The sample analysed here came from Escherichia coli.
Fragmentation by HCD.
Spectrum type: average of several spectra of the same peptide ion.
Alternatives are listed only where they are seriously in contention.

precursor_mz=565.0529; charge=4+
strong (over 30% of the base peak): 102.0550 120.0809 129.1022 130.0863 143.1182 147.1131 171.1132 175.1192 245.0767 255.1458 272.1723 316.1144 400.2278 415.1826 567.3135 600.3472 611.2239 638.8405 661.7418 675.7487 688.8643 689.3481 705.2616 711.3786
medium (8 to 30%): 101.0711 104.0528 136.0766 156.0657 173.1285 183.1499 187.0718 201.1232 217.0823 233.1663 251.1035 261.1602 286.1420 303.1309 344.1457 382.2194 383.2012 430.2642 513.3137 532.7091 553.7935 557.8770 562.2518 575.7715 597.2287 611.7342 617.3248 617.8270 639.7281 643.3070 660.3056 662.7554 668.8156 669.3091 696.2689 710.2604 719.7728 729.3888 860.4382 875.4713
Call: VADEVFILPLNAVM(+15.99)ESLQPR
Assignment confidence: moderate
Not ruled out: VADEVFILP(+15.99)LNAVMESLQPR (very weak)
Too few site-determining ions to place the modification firmly.
Protein match: Chemotaxis protein CheA (cheA, P07363)
Peaks accounted for (top candidate): imm. Q at 101.0711, imm. E at 102.0550, imm. M at 104.0528, imm. F at 120.0809, a2 at 143.1182, b2 at 171.1132, y1 at 175.1192, y2-NH3 at 255.1458, y2 at 272.1723, b3 at 286.1420, int. ADE at 316.1144, int. DEV at 344.1457, y3-H2O at 382.2194, y3-NH3 at 383.2012, y3 at 400.2278, b4 at 415.1826, y4 at 513.3137, y5 at 600.3472, b6-H2O at 643.3070, y6-H2O at 711.3786, y6 at 729.3888